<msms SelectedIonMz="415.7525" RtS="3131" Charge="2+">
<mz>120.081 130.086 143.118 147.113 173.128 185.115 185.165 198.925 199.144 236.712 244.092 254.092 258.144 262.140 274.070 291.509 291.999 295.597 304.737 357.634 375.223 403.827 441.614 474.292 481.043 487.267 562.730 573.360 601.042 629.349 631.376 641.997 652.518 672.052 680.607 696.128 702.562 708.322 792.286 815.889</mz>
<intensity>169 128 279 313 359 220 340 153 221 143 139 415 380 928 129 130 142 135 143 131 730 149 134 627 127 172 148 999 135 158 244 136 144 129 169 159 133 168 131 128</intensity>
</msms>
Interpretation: SGIVVIDK
Confidence in the match: 99%
Modifications: none
Elemental formula: C37H67N9O12
Calculated mass: 829.4909 Da
Mass error: -0.6 ppm
Bond coverage: 5 of 7
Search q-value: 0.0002
Protein's organism: Chlamydomonas reinhardtii
Observed mass: 829.490 Da
Assignments: 147.11 is y(1), 262.14 is y(2), 375.22 is y(3), 474.29 is y(4), 573.36 is y(5), 258.14 is b(3), 130.09 is y(1)-NH3, 199.14 is internal VV

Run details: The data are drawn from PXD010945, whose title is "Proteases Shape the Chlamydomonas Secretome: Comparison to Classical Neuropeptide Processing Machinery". The sample material stems from Chlamydomonas reinhardtii. Conditions of this sample: material: soluble secretome of mating gametes; extract: SDS-PAGE gel slice, tryptic digest. Digest: trypsin. MS/MS acquired on Orbitrap Fusion.